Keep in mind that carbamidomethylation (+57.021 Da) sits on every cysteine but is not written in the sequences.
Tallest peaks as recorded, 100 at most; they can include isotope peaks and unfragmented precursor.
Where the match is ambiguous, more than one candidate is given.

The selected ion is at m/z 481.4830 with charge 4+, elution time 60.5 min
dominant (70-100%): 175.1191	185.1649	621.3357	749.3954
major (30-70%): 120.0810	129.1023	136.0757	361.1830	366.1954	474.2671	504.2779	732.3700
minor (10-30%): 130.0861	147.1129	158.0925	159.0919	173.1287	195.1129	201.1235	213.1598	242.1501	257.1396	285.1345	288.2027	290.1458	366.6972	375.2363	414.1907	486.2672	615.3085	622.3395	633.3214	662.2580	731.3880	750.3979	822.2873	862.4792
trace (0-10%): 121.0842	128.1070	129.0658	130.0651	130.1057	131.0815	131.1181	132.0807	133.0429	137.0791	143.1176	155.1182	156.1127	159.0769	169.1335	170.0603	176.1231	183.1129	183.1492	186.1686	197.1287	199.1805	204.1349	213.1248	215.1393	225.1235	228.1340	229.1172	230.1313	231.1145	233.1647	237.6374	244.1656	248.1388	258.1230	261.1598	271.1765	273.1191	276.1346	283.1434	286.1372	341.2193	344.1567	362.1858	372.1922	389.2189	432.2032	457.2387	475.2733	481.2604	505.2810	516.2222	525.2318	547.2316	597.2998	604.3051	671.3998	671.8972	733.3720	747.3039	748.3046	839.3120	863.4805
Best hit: HFFDDCKVQLEESIR
Estimated confidence: 99%
Alternatives: none found
Theoretical neutral mass: 1921.8992 Da
Share of listed intensity explained: 30%
From protein: Pyruvate, phosphate dikinase (TDE_0844, Q73PF5)
Observed mass: 1921.903 Da
Order not shown by the fragments: H1-F2, K7-V8, Q9-L10
Peak annotations: 175.1191 y1, 120.0810 immonium F, 504.2779 y4, 285.1345 b2, 375.2363 y3, 257.1396 a2, 288.2027 y2, 158.0925 y1-NH3, 633.3214 y5, 615.3085 y5-H2O, 822.2873 b6, 486.2672 y4-H2O, 662.2580 b5, 414.1907 b3-H2O, 341.2193 int VQL, 547.2316 b4, 505.2810 y4 isotope, 516.2222 b8-H2O++, 271.1765 y2-NH3, 432.2032 b3, 525.2318 b8++, 121.0842 immonium F isotope, 176.1231 y1 isotope, 133.0429 immonium C(cam), 286.1372 b2 isotope

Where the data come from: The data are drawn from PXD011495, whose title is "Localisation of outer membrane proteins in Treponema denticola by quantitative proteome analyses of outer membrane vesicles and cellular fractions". This sample is of Treponema denticola ATCC 35405 origin. Recorded for this sample: strain: ATCC 35405. Proteolysis: trypsin. Run on Q Exactive.